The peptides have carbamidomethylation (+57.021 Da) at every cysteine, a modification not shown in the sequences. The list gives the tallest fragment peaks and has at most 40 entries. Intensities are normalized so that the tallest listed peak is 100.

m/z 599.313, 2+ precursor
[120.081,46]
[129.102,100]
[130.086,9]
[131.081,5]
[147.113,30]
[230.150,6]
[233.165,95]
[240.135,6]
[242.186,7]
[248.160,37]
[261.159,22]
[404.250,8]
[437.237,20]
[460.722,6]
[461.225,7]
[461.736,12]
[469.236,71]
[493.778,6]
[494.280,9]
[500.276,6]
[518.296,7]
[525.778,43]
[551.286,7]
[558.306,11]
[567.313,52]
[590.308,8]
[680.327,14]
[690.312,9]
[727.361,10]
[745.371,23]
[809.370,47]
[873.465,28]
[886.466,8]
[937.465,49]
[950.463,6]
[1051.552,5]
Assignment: FLKEEM[Oxidation]GVTK, probability 99%
Molecular formula: C53H88N12O17S
Calculated mass: 1196.6111 Da
Precursor neutral mass: 1196.611 Da
Order not fixed by the main ion series: G7-V8
Fragment annotation: 129.102 = y1-H2O, 233.165 = a2, 469.236 = y8^2+, 567.313 = parent-CH4SO^2+, 937.465 = y8, 809.370 = y7, 120.081 = immonium F, 525.778 = y9^2+, 248.160 = y2, 147.113 = y1, 873.465 = y8-CH4SO, 745.371 = y7-CH4SO, 261.159 = b2, 437.237 = y8-CH4SO^2+, 680.327 = y6, 130.086 = y1-NH3, 886.466 = b8-CH4SO, 404.250 = y4, 590.308 = parent-H2O^2+, 551.286 = y5, 518.296 = b4, 242.186 = LK internal, 230.150 = y2-H2O, 460.722 = y8-NH3^2+, 950.463 = b8, 493.778 = y9-CH4SO^2+

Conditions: The sample: material: biological traces on historical clothing; extract: SDS-PAGE single band, trypsin digest. Protease: trypsin. Measurements were performed with Orbitrap Astral as the instrument.